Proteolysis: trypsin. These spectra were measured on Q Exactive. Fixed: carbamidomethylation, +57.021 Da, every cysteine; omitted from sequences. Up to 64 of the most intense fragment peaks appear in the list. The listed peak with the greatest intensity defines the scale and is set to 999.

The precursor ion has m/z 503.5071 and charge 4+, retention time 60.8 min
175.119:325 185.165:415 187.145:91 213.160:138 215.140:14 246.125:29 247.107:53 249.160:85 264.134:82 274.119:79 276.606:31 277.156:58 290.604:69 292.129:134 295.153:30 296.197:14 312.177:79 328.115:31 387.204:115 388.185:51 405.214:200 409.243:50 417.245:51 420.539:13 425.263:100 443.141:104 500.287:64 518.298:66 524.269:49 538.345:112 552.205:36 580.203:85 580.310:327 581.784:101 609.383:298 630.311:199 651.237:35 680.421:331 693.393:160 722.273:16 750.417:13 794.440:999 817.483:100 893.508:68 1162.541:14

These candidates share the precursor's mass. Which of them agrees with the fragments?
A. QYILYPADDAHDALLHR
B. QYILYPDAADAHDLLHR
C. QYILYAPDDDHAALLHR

Candidate C. b and y ions matched: 12 for A, 8 for B and 15 for C.

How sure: 99%
Peak identities:
  175.12 y1
  249.16 internal YI-CO
  264.13 a2
  274.12 b2-H2O
  277.16 internal YI
  292.13 b2
  295.15 y2-NH3
  312.18 y2
  328.12 internal PDD
  387.20 b3-H2O
  405.21 b3
  409.24 y7++
  420.54 y11+++
  425.26 y3
  443.14 internal PDDD
  500.29 b4-H2O
  518.30 b4
  524.27 y9++
  538.35 y4
  580.20 internal PDDDH
  581.78 y10++
  609.38 y5
  630.31 y11++
  651.24 internal PDDDHA
  680.42 y6
  817.48 y7
Another precursor seems to contribute: LVTLYLER [z=2] - b2 213.16, y3 417.25, y4 580.31, y5 693.39, y6 794.44, y7 893.51